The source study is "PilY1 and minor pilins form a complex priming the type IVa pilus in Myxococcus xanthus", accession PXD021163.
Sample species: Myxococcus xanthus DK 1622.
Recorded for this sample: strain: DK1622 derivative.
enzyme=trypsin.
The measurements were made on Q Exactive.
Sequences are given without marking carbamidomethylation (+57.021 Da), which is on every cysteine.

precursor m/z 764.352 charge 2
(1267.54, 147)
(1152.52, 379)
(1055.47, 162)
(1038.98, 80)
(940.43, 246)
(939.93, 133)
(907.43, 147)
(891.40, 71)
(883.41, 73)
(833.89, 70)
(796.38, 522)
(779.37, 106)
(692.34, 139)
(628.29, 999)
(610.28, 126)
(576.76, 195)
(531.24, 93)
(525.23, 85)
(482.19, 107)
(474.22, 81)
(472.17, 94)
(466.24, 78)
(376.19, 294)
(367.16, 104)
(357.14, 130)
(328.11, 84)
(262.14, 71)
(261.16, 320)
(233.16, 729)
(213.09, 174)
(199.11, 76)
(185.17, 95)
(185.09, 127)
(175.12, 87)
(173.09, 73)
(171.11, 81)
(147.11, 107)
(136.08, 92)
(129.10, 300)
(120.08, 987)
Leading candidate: FLDPDGSPAPGPDN[Deamidated]K
Assignment confidence: 99%
Modifications: deamidation on N14
Chemical formula: C67H98N16O25
Calculated mass: 1526.6889 Da
Explained intensity: 84%
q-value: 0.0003
Source protein: Non-haem dioxygenase N-terminal domain-containing protein (MXAN_3878, Q1D5L5)
Protein's organism: Myxococcus xanthus
Precursor neutral mass: 1526.689 Da
Order not shown by the fragments: F1-L2, P8-A9, P12-D13
What each peak is: 147.11 -> y1 +K; 262.14 -> y2 +N[Deamidated]; 474.22 -> y4 +PD; 531.24 -> y5 +G; 628.29 -> y6 +P; 796.38 -> y8 +PA; 883.41 -> y9 +S; 940.43 -> y10 +G; 1055.47 -> y11 +D; 1152.52 -> y12 +P; 576.76 -> y12^2+; 1267.54 -> y13 +D; 261.16 -> b2 +FL; 376.19 -> b3 +D; 129.10 -> y1-H2O; 610.28 -> y6-H2O; 779.37 -> y8-NH3; 233.16 -> a2; 185.09 -> int(SP); 213.09 -> int(DP); 328.11 -> int(DPD); 357.14 -> int(PDGS); 367.16 -> int(PGPD); 482.19 -> int(PGPDN[Deamidated]); 525.23 -> int(PDGSPA); 120.08 -> Imm-F